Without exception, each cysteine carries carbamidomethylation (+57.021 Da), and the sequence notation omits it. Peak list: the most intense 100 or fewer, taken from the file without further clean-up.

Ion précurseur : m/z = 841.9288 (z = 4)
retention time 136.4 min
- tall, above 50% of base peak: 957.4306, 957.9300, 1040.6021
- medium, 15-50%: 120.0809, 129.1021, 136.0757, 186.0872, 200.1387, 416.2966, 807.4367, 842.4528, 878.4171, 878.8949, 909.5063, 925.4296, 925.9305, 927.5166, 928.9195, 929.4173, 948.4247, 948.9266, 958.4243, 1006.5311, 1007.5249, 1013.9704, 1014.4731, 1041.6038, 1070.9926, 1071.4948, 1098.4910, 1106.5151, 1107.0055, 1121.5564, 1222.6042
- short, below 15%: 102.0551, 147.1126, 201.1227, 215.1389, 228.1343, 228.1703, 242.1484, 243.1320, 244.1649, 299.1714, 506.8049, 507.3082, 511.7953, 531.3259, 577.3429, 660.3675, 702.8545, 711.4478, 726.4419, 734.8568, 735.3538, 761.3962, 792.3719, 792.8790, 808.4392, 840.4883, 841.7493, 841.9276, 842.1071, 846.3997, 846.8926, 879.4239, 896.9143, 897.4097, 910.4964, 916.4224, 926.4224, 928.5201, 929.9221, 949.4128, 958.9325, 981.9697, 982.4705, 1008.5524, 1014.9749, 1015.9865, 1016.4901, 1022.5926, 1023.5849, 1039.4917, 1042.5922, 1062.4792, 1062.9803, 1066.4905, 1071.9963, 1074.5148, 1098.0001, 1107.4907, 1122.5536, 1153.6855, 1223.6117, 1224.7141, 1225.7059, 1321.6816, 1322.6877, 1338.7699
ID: VKLQELESLIANLGTGDDM[Oxidation]VTDQAFEDRLK (confident)
Theoretical neutral mass: 3363.6868 Da
Precursor error: -0.2 ppm
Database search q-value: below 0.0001
Peak assignments: 102.0551 [imm E] | 120.0809 [imm F] | 129.1021 [y1-H2O] | 147.1126 [y1] | 186.0872 [internal AN] | 200.1387 [y3-NH3^2] | 201.1227 [internal SL] | 215.1389 [internal EL-CO] | 228.1343 [internal NL] | 228.1703 [b2] | 242.1484 [internal LQ] | 243.1320 [internal EL] | 299.1714 [internal IAN] | 416.2966 [y3] | 511.7953 [b9-H2O^2] | 531.3259 [y4] | 577.3429 [b10^2] | 660.3675 [y5] | 702.8545 [y12-CH4SO^2] | 711.4478 [b6] | 734.8568 [y12^2] | 735.3538 [y12^2 isotope] | 792.3719 [y13^2] | 792.8790 [y13^2 isotope] | 807.4367 [y6] | 808.4392 [y6 isotope] | 841.9276 [prec^4] | 896.9143 [y16-CH4SO^2] | 897.4097 [y16-CH4SO^2 isotope] | 909.5063 [b8-H2O] | 910.4964 [b8-NH3] | 925.4296 [y17-CH4SO^2] | 925.9305 [y17-CH4SO^2 isotope] | 927.5166 [b8] | 928.5201 [b8 isotope] | 928.9195 [y16^2] | 929.4173 [y16^2 isotope] | 929.9221 [y16^2 2nd isotope] | 948.4247 [y17-H2O^2] | 948.9266 [y17-H2O^2 isotope] | 957.4306 [y17^2] | 957.9300 [y17^2 isotope] | 958.4243 [y17^2 2nd isotope] | 958.9325 [y17^2 3rd isotope] | 981.9697 [y18-CH4SO^2] | 982.4705 [y18-CH4SO^2 isotope] | 1006.5311 [y8] | 1013.9704 [y18^2] | 1014.4731 [y18^2 isotope] | 1014.9749 [y18^2 2nd isotope] | 1022.5926 [b9-H2O] | 1040.6021 [b9] | 1041.6038 [b9 isotope] | 1062.4792 [y19-NH3^2] | 1062.9803 [y19-NH3^2 isotope] | 1070.9926 [y19^2] | 1071.4948 [y19^2 isotope] | 1071.9963 [y19^2 2nd isotope] | 1074.5148 [y20-CH4SO^2] | 1098.0001 [y20-NH3^2] | 1106.5151 [y20^2] | 1121.5564 [y9] | 1122.5536 [y9 isotope] | 1153.6855 [b10] | 1222.6042 [y10] | 1223.6117 [y10 isotope] | 1224.7141 [b11] | 1321.6816 [y11] | 1322.6877 [y11 isotope] | 1338.7699 [b12]

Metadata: The sample originates from Mus musculus. Membrane preparations extracted with 100 mM Na2CO3 pH 11, pellets solubilized in ComplexioLyte91, short SDS-PAGE, in-gel tryptic digestion; nanoLC C18 reversed-phase, LTQ Orbitrap XL (also Q Exactive HF-X), label-free quantification. Recorded for this sample: genotype: wild type; material: lung; extract: integral membrane fraction (carbonate-extracted); time: adult. For digestion, trypsin was used.